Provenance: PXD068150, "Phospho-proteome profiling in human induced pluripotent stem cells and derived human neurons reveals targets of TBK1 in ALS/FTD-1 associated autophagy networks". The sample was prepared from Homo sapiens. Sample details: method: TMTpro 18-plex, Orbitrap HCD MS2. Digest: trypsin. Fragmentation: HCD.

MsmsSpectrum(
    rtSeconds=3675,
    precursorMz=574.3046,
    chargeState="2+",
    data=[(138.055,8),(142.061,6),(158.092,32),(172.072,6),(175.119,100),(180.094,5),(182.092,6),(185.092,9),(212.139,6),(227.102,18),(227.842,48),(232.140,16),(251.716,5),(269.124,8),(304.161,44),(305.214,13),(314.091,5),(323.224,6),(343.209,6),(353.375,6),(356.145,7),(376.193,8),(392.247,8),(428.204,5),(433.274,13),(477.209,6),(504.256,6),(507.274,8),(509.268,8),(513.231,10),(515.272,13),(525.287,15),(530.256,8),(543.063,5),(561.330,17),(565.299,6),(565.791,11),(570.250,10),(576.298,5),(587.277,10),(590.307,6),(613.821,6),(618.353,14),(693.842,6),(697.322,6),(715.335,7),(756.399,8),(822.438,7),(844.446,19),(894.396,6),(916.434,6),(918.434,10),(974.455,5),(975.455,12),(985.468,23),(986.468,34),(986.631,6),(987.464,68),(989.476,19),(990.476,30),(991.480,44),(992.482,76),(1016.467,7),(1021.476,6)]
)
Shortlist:
1. (tmtpro)-QQGPEER (confident, 98%)
Molecular formula: C41[13C]7H79N13[15N]2O17
Calculated monoisotopic mass: 1146.5954 Da
Error: -0.6 ppm
Explained intensity: 34%
Bonds covered: 5 of 6
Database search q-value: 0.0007
Protein: Protein timeless homolog (TIMELESS, Q9UNS1)
Species: Homo sapiens
Observed mass: 1146.595 Da
Order not shown by the fragments: P4-E5
Annotated peaks: y1 (175.119), y2 (304.161), y1-NH3 (158.092), b5 (844.446), b2 (561.330), b3 (618.353), b1 (433.274), whole tag (305.214), parent-NH3++ (565.791), y5-NH3 (570.250), y5 (587.277), y4-NH3 (513.231), y4 (530.256), y6 (715.335), int(PEE) (356.145), parent-H2O++ (565.299), y6-H2O (697.322)